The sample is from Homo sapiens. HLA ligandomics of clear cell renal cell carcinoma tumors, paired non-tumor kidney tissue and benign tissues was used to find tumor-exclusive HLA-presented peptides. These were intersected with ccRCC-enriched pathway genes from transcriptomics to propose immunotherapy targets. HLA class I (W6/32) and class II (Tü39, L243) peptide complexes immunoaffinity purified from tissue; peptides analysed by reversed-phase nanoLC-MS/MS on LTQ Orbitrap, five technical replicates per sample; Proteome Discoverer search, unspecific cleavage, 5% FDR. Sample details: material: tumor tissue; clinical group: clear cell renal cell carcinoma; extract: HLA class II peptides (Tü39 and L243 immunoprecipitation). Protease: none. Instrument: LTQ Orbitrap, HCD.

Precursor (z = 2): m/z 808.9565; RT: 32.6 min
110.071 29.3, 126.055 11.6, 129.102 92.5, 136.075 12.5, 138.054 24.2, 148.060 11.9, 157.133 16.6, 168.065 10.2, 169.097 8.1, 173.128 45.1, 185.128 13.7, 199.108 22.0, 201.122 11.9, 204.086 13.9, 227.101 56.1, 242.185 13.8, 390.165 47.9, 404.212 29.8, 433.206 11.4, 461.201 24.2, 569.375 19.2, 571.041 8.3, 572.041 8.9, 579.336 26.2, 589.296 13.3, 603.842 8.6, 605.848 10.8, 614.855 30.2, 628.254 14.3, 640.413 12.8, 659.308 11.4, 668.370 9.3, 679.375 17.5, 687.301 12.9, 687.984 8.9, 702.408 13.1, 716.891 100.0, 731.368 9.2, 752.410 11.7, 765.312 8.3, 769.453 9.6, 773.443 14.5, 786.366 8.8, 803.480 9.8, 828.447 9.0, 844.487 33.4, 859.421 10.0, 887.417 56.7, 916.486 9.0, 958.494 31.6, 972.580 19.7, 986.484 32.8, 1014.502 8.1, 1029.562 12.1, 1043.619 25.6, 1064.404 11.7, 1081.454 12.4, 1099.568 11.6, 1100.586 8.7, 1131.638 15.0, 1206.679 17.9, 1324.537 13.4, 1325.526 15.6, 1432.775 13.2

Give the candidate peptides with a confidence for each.
1) LAPEYAKAAGKLKAEG (high)

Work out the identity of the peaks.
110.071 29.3 unassigned, 126.055 11.6 unassigned, 129.102 92.5 unassigned, 136.075 12.5 immonium Y, 138.054 24.2 unassigned, 148.060 11.9 unassigned, 157.133 16.6 a2, 168.065 10.2 unassigned, 169.097 8.1 unassigned, 173.128 45.1 unassigned, 185.128 13.7 b2, 199.108 22.0 unassigned, 201.122 11.9 unassigned, 204.086 13.9 unassigned, 227.101 56.1 unassigned, 242.185 13.8 unassigned, 390.165 47.9 internal PEY, 404.212 29.8 y4, 433.206 11.4 unassigned, 461.201 24.2 internal APEY, 569.375 19.2 unassigned, 571.041 8.3 unassigned, 572.041 8.9 unassigned, 579.336 26.2 unassigned, 589.296 13.3 internal PEYAK, 603.842 8.6 y12^2+, 605.848 10.8 unassigned, 614.855 30.2 unassigned, 628.254 14.3 unassigned, 640.413 12.8 unassigned, 659.308 11.4 unassigned, 668.370 9.3 y13^2+, 679.375 17.5 unassigned, 687.301 12.9 unassigned, 687.984 8.9 unassigned, 702.408 13.1 y7, 716.891 100.0 y14^2+, 731.368 9.2 unassigned, 752.410 11.7 y15^2+, 765.312 8.3 unassigned, 769.453 9.6 unassigned, 773.443 14.5 y8, 786.366 8.8 unassigned, 803.480 9.8 unassigned, 828.447 9.0 unassigned, 844.487 33.4 y9, 859.421 10.0 unassigned, 887.417 56.7 unassigned, 916.486 9.0 unassigned, 958.494 31.6 unassigned, 972.580 19.7 y10, 986.484 32.8 unassigned, 1014.502 8.1 unassigned, 1029.562 12.1 unassigned, 1043.619 25.6 y11, 1064.404 11.7 unassigned, 1081.454 12.4 unassigned, 1099.568 11.6 unassigned, 1100.586 8.7 unassigned, 1131.638 15.0 unassigned, 1206.679 17.9 y12, 1324.537 13.4 unassigned, 1325.526 15.6 unassigned, 1432.775 13.2 y14
Probably co-isolated: TVETRDGQVINETSQHHDDLE (3+), giving y1 148.060, b2 201.122, y5 628.254, y6 765.312, b8 887.417, b9 986.484, y9 1081.454, b10 1099.568, y11 1324.537